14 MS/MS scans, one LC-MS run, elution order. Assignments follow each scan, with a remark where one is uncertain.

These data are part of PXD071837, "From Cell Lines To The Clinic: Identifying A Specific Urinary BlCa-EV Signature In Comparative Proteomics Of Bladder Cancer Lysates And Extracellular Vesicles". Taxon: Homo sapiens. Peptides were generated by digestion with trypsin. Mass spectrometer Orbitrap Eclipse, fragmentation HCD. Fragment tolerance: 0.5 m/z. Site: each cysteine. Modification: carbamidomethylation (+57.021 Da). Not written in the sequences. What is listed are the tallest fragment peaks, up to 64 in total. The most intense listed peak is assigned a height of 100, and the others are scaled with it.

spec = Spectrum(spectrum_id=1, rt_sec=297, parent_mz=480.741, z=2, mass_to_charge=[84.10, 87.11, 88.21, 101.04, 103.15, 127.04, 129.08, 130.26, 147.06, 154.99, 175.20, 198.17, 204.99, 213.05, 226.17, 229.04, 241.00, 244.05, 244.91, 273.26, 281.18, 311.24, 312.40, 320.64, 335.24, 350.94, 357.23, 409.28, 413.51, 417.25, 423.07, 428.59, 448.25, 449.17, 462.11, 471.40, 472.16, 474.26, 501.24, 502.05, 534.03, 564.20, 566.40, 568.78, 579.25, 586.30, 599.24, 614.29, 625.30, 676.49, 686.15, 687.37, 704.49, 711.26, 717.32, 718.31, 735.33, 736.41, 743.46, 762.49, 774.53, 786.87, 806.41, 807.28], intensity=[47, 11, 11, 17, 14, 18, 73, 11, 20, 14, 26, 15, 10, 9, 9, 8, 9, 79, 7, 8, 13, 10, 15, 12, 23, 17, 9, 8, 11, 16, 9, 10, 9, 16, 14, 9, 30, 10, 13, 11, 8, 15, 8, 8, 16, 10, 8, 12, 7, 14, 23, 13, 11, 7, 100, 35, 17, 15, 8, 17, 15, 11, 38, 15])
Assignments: 717.32 is y6 | 244.05 is b2 or y2 | 129.08 is y1-H2O | 718.31 is y6 isotope | 472.16 is precursor-H2O 2+ | 147.06 is y1 | 101.04 is a1 | 226.17 is y2-H2O or b2-H2O
Candidates:
#1 QDSTERPK [45%]

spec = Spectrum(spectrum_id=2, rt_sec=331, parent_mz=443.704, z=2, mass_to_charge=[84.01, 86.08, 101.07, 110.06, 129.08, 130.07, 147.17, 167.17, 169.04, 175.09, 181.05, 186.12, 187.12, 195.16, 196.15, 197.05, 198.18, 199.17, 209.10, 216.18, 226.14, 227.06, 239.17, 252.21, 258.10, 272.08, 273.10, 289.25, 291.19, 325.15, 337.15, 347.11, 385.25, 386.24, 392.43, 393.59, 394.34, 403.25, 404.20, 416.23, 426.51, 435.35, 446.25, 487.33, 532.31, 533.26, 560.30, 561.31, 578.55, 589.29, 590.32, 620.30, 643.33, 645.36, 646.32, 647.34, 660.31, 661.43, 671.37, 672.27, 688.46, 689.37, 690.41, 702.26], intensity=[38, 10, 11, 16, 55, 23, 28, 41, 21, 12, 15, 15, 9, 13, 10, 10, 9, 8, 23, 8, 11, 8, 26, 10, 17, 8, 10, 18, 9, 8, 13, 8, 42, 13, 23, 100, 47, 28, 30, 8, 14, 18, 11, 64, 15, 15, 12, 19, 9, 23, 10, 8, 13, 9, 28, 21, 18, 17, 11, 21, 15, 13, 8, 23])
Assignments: 403.25 is y4 | 589.29 is y6 | 209.10 is b2-H2O | 289.25 is y3 | 660.31 is y7 | 532.31 is y5 | 337.15 is b4-H2O | 175.09 is y1 | 590.32 is y6 isotope
Candidates:
#1 EPAGENGGR [90%]
Matched intensity: 13%; Bonds covered: 6 of 8; Organism: Homo sapiens

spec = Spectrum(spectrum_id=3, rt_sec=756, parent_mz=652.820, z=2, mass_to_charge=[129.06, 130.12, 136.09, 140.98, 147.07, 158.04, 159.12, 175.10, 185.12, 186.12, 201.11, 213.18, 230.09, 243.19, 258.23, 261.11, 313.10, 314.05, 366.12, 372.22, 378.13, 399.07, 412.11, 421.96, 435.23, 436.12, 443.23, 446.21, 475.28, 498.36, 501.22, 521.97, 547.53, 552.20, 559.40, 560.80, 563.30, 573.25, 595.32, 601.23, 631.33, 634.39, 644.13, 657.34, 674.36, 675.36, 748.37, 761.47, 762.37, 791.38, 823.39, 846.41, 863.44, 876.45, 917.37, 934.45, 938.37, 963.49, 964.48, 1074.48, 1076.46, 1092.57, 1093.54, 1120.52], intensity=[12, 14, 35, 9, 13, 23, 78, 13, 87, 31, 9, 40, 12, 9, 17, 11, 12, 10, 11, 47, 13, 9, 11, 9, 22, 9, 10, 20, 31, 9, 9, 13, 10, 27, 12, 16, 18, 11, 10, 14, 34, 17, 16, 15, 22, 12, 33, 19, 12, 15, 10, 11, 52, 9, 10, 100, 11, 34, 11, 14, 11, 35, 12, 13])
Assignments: 185.12 is a2 | 213.18 is b2 | 1092.57 is y10 | 963.49 is y9 | 631.33 is b6 | 674.36 is y6 | 446.21 is y4 | 761.47 is y7 | 644.13 is precursor-H2O 2+ | 657.34 is y6-NH3 | 1074.48 is y10-H2O | 130.12 is y1-NH3 | 147.07 is y1 | 675.36 is y6 isotope | 762.37 is y7 isotope | 559.40 is y5 | 129.06 is y1-H2O | 1093.54 is y10 isotope | 261.11 is y2 | 964.48 is y9 isotope | 243.19 is y2-H2O | 876.45 is y8
Candidates:
#1 LVESDSDINANK [99%]
Matched intensity: 35%; Bonds covered: 9 of 11; Organism: Homo sapiens

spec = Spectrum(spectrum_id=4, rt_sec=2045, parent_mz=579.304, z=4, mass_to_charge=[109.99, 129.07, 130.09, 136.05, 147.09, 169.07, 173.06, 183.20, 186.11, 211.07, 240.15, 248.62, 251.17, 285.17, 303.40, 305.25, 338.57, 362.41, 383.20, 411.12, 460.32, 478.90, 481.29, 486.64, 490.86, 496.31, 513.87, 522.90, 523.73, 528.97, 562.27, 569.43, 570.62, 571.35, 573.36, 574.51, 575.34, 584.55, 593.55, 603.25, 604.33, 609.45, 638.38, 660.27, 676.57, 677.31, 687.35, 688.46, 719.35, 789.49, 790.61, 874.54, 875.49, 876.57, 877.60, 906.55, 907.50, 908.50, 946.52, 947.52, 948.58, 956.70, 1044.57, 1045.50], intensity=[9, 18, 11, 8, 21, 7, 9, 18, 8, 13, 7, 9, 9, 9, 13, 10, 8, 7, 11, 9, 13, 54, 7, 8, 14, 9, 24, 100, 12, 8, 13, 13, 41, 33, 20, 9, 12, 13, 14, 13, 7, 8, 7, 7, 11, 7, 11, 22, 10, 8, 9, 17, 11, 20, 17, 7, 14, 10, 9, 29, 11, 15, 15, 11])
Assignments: 478.90 is b8 2+ | 147.09 is y1 | 129.07 is y1-H2O or b2 2+ | 186.11 is b3 2+ | 240.15 is b2-NH3
Candidates:
#1 QQNENVSRAVCALLNSGGGVIK [60%]

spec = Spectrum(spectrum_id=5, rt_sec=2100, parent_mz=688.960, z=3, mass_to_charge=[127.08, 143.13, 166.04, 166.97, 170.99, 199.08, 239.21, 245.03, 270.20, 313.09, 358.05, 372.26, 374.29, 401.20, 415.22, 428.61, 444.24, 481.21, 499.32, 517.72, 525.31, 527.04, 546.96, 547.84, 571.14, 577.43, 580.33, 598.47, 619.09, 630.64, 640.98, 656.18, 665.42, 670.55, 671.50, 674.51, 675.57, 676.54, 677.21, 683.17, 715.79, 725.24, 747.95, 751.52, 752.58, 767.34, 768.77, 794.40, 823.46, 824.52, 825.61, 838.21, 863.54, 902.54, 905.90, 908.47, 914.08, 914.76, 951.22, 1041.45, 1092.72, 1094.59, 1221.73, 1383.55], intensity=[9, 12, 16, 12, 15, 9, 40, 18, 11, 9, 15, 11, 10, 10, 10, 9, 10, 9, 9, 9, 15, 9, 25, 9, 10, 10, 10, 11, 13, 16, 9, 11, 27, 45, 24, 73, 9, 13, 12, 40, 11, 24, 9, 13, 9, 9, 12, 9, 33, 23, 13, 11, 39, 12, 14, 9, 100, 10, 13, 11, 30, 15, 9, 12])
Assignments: 914.08 is y15 2+ | 239.21 is b2 | 683.17 is precursor-H2O 3+ | 863.54 is y14 2+ | 245.03 is y2-NH3 | 1383.55 is y11 | 902.54 is b15 2+ | 908.47 is y7 or b8-H2O | 499.32 is b9 2+ | 199.08 is b4 2+
Candidates:
#1 THTGERPFACDWQGCDK [90%]
Matched intensity: 26%; Bonds covered: 6 of 16; Organism: Homo sapiens

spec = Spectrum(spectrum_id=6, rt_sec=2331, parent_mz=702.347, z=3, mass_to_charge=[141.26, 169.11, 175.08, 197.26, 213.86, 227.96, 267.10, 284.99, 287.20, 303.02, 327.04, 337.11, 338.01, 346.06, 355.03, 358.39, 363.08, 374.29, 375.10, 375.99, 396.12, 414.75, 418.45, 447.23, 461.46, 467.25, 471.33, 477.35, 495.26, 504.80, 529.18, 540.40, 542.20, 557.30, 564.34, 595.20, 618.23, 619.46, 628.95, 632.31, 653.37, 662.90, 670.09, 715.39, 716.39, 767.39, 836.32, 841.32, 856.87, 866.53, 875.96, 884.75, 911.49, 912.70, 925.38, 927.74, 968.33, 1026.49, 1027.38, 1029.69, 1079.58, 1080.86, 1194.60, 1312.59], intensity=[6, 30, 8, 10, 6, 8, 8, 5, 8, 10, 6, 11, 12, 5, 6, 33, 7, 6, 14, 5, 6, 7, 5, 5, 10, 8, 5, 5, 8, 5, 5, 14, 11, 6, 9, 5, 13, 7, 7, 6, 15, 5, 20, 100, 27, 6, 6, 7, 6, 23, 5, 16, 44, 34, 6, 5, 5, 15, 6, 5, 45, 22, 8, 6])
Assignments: 715.39 is y7 | 1079.58 is y11 | 911.49 is y9 | 358.39 is y7 2+ | 716.39 is y7 isotope | 866.53 is y19 2+ | 1026.49 is b13 | 375.10 is y3 | 540.40 is y11 2+ | 618.23 is y6 | 542.20 is b7 | 303.02 is b4 | 175.08 is y1 or b2 | 287.20 is y2-NH3 | 1194.60 is b15 | 374.29 is b5 | 1027.38 is b13 isotope | 856.87 is b21-H2O 2+ | 471.33 is b6 | 504.80 is b13-H2O 2+ | 375.99 is y3 isotope
Candidates:
#1 SSGAAPAPASASAPAPVPGGEAER [90%]
Matched intensity: 52%; Bonds covered: 9 of 23; Organism: Homo sapiens

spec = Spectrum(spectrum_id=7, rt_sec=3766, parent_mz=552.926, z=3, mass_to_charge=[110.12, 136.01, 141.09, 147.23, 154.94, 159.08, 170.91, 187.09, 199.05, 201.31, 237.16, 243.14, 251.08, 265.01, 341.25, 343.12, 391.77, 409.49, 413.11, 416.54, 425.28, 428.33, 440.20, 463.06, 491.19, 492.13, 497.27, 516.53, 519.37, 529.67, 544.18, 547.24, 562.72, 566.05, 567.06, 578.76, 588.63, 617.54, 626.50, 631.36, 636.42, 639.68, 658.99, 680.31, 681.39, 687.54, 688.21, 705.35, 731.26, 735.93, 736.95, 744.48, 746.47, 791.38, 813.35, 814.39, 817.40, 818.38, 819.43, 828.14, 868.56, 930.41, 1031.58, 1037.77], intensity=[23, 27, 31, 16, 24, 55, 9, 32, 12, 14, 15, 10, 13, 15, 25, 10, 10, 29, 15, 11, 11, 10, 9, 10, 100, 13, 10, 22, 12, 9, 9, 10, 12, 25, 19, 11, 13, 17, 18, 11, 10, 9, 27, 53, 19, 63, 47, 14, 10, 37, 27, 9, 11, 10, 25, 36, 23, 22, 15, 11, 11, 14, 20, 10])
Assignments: 491.19 is y14 3+ | 687.54 is y13 2+ | 159.08 is immonium W | 680.31 is y7 | 735.93 is y14 2+ | 187.09 is b2 | 409.49 is y8 2+ | 658.99 is y12 2+ | 341.25 is b4 | 566.05 is y11 2+ | 110.12 is immonium H | 817.40 is y8 | 516.53 is y10 2+ | 1031.58 is y10 | 681.39 is y7 isotope | 626.50 is b6 | 147.23 is y1 | 930.41 is y9 | 547.24 is precursor-H2O 3+
Candidates:
#1 GEPGWVTIHGMAGCGK [99%]
Matched intensity: 48%; Bonds covered: 9 of 15; Organism: Homo sapiens

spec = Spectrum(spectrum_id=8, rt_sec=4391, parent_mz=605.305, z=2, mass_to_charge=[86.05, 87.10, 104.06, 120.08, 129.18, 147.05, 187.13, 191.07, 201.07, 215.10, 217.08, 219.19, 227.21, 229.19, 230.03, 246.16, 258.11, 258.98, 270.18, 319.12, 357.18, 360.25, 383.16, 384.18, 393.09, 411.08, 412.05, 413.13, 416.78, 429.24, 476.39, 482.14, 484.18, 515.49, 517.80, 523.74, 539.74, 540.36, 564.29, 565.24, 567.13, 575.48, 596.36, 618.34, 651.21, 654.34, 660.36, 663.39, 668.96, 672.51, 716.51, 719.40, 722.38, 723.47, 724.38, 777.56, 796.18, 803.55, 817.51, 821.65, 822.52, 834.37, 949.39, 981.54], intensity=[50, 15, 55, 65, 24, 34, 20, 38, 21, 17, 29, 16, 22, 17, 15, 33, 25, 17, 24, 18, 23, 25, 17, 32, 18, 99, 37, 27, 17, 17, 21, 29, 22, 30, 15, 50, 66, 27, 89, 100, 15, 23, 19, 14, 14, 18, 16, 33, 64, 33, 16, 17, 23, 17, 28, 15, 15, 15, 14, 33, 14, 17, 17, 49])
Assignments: 539.74 is y9 2+ | 120.08 is immonium F | 981.54 is y8 | 147.05 is y1 | 246.16 is y2 | 821.65 is y7 | 129.18 is y1-H2O | 357.18 is y3-H2O | 722.38 is y6 | 575.48 is y5 | 201.07 is a2 | 476.39 is y4 | 596.36 is precursor-H2O 2+ | 229.19 is b2 | 822.52 is y7 isotope | 817.51 is b7-H2O
Candidates:
#1 MPCVFVTEVK [99%]
Matched intensity: 26%; Bonds covered: 8 of 9; Organism: Homo sapiens

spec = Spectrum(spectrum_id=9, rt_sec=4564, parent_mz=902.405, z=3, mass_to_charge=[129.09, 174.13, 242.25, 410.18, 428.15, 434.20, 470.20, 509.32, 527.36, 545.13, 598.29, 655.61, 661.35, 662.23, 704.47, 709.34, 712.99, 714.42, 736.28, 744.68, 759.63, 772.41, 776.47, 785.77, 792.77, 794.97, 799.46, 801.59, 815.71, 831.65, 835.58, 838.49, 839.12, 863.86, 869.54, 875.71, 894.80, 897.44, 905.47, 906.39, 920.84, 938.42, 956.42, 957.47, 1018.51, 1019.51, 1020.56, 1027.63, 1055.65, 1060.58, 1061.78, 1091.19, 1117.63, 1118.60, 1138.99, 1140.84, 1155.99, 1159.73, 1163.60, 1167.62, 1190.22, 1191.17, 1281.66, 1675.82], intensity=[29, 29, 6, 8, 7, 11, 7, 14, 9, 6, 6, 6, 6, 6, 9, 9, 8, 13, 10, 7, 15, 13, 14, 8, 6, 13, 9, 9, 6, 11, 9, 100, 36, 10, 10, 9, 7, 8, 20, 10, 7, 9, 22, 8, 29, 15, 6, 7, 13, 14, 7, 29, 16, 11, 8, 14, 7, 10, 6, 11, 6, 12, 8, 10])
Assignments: 1018.51 is y9 | 129.09 is y1-H2O | 956.42 is b8 | 905.47 is y8 | 1117.63 is y10 | 1019.51 is y9 isotope | 776.47 is y7 | 794.97 is b14 2+ | 1118.60 is y10 isotope | 434.20 is y4 | 906.39 is y8 isotope | 869.54 is b7 | 938.42 is b8-H2O | 704.47 is b13-H2O 2+ | 709.34 is b6 | 527.36 is b9 2+ | 875.71 is y16 2+ | 835.58 is b15-H2O 2+ | 957.47 is b8 isotope | 1155.99 is b21-H2O 2+ | 661.35 is y6
Candidates:
#1 TVQHQDCSPLSGDYVIEDVQGDDK [99%]
Matched intensity: 34%; Bonds covered: 10 of 23; Organism: Homo sapiens

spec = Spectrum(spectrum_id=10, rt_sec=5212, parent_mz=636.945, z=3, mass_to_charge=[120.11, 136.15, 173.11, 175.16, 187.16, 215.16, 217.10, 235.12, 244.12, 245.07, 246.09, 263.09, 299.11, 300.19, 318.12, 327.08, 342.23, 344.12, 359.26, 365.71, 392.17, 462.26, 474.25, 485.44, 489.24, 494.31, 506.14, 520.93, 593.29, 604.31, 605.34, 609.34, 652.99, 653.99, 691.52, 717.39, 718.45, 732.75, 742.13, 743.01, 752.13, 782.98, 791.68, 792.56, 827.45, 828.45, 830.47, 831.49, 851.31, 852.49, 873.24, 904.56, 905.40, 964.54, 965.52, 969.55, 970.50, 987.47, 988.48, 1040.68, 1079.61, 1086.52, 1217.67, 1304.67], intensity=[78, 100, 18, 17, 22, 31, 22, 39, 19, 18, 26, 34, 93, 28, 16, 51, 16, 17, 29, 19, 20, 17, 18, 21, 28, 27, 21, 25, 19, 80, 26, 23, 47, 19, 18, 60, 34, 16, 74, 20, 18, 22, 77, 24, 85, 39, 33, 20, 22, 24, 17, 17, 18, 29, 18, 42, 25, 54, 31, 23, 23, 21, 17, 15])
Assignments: 827.45 is y6 | 120.11 is immonium F | 987.47 is y7 | 652.99 is y10 2+ | 828.45 is y6 isotope | 235.12 is a2 | 263.09 is b2 | 988.48 is y7 isotope | 489.24 is b4-NH3 | 494.31 is y7 2+ | 609.34 is y9 2+ | 485.44 is y7-H2O 2+ | 506.14 is b4 | 1086.52 is y8 | 392.17 is b3 | 365.71 is y5 2+ | 593.29 is y4 | 175.16 is y1 | 462.26 is y3 | 344.12 is y2-NH3 | 1217.67 is y9 | 1304.67 is y10
Candidates:
#1 FDENVSMVCPHMTWR [99%]
Matched intensity: 34%; Bonds covered: 12 of 14; Organism: Homo sapiens

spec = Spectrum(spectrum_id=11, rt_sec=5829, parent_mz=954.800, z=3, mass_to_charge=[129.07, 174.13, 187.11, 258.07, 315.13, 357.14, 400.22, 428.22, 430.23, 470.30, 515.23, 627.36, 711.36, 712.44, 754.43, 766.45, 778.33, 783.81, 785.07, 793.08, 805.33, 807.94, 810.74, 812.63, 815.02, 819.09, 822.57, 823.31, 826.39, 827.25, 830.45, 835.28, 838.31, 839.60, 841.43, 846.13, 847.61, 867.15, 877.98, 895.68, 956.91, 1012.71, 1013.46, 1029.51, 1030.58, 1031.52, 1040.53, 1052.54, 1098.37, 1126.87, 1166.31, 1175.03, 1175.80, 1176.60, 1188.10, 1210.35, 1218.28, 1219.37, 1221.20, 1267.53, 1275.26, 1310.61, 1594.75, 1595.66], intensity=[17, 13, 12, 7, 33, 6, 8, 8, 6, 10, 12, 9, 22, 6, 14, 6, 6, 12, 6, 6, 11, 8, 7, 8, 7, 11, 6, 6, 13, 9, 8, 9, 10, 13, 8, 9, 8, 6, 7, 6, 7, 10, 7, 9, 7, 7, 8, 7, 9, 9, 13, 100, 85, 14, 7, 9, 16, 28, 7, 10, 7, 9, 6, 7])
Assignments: 1175.03 is y24 2+ | 315.13 is b3 | 711.36 is y7 | 1218.28 is y25 2+ | 187.11 is b2 | 515.23 is b5 | 1012.71 is y20 2+ | 428.22 is b4 | 400.22 is a4 | 812.63 is y25 3+ | 847.61 is y17 2+ | 1052.54 is y10 | 1595.66 is y16 isotope | 1594.75 is y16 | 712.44 is y7 isotope
Candidates:
#1 GEQLSPGGLLCGVGVEGEAVQNGPASHSR [90%]
Matched intensity: 34%; Bonds covered: 9 of 28; Organism: Homo sapiens

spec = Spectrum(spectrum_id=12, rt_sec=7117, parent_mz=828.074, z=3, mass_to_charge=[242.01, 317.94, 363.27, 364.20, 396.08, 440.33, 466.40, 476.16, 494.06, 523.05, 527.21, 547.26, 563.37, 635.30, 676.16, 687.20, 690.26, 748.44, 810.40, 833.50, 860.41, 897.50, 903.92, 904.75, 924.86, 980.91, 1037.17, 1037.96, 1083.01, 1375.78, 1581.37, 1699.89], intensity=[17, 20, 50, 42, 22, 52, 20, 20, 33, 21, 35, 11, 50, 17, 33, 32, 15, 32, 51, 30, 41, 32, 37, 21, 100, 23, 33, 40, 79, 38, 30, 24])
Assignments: 924.86 is y16 2+ | 810.40 is y14 2+ | 563.37 is y5 | 363.27 is y3 | 1037.96 is y18 2+ | 903.92 is b15 2+ | 676.16 is y6 | 748.44 is b6 | 687.20 is y12 2+ | 980.91 is y17 2+ | 317.94 is b5 2+ | 635.30 is b5
Candidates:
#1 [-17.0265]-QCHLLLDVFNSTEHELTVSTR [90%]
Matched intensity: 44%; Bonds covered: 9 of 20; Organism: Homo sapiens

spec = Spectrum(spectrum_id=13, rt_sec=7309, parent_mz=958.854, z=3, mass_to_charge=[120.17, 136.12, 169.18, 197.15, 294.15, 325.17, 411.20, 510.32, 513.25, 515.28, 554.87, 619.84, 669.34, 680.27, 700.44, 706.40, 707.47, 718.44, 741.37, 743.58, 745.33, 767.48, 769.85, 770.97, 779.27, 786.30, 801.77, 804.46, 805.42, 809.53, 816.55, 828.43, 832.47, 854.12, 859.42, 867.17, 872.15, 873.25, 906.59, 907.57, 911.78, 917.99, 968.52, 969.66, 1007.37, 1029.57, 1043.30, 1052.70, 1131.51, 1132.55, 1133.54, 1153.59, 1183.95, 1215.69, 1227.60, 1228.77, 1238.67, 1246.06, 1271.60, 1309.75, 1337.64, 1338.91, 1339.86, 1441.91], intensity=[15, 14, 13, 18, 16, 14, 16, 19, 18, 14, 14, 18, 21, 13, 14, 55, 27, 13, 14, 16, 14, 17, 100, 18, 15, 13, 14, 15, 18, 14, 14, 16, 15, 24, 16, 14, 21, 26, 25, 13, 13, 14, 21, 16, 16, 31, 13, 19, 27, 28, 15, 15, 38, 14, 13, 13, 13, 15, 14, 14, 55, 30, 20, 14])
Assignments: 769.85 is y13 2+ | 1337.64 is b12 | 706.40 is y6 | 707.47 is y6 isotope | 1131.51 is y9 | 968.52 is y8 | 669.34 is b12 2+ | 510.32 is b5 | 805.42 is y7 | 197.15 is b2 | 969.66 is y8 isotope | 120.17 is immonium F | 136.12 is immonium Y | 1227.60 is y10-NH3 | 169.18 is a2 | 1228.77 is y10-NH3 isotope | 1238.67 is a11 or y21-H2O 2+
Candidates:
#1 VPALEPFRVEQAPPVIYYVPDFISK [90%]
Matched intensity: 36%; Bonds covered: 7 of 24; Organism: Homo sapiens

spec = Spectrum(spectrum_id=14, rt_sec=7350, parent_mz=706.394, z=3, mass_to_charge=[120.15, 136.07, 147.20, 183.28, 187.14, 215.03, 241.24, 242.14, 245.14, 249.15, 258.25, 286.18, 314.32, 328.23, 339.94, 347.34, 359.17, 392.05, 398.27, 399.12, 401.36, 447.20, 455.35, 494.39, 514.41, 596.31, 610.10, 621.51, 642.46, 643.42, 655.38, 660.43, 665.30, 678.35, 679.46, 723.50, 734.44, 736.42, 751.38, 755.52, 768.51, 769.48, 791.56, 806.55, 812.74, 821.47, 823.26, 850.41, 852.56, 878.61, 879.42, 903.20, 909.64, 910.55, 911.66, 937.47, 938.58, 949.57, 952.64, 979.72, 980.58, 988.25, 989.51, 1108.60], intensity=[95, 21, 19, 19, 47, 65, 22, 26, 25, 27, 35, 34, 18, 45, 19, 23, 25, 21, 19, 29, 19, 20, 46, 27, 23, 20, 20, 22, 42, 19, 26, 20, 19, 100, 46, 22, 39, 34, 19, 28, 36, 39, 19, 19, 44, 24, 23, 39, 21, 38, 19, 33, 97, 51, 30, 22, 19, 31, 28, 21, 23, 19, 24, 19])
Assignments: 678.35 is y6 | 120.15 is immonium F | 679.46 is y6 isotope | 812.74 is b14 2+ | 878.61 is y8 | 768.51 is b6 | 258.25 is a2 | 286.18 is b2 | 399.12 is b3 | 494.39 is y4 | 655.38 is b5 | 347.34 is y3 | 660.43 is y6-H2O | 147.20 is y1 | 791.56 is y7 | 879.42 is y8 isotope | 1108.60 is y10 | 339.94 is y6 2+
Candidates:
#1 WVLQQLIQETSLPSFVTK [99%]
Matched intensity: 33%; Bonds covered: 11 of 17; Organism: Homo sapiens